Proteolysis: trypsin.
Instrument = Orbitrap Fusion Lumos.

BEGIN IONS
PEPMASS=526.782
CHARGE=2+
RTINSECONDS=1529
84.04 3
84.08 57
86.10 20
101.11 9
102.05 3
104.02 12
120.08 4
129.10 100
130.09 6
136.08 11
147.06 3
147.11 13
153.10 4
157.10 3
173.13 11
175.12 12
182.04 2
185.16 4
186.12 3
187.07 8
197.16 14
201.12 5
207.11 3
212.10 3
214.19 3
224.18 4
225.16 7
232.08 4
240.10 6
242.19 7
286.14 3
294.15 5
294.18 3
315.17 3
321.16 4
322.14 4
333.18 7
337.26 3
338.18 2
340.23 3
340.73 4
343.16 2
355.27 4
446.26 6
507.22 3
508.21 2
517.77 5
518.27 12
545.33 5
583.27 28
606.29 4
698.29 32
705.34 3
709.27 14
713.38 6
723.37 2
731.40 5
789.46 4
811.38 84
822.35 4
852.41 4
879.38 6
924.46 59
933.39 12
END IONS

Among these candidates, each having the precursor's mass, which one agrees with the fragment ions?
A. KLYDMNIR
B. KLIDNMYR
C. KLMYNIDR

KLIDNMYR, choice B. In terms of matched b and y ions, the counts are 4 for A, 8 for B and 4 for C.

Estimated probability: 99%
Labelled peaks:
* 811.38 = y6
* 924.46 = y7
* 84.08 = Imm-K-NH3
* 698.29 = y5
* 583.27 = y4
* 86.10 = Imm-L/I
* 175.12 = y1
* 518.27 = prec-NH3 2+
* 136.08 = Imm-Y
* 101.11 = a1
* 225.16 = b2-NH3
* 242.19 = b2
* 321.16 = y2-NH3
* 355.27 = b3
* 224.18 = b2-H2O
* 337.26 = b3-H2O
* 214.19 = a2
* 343.16 = internal IDN
* 338.18 = y2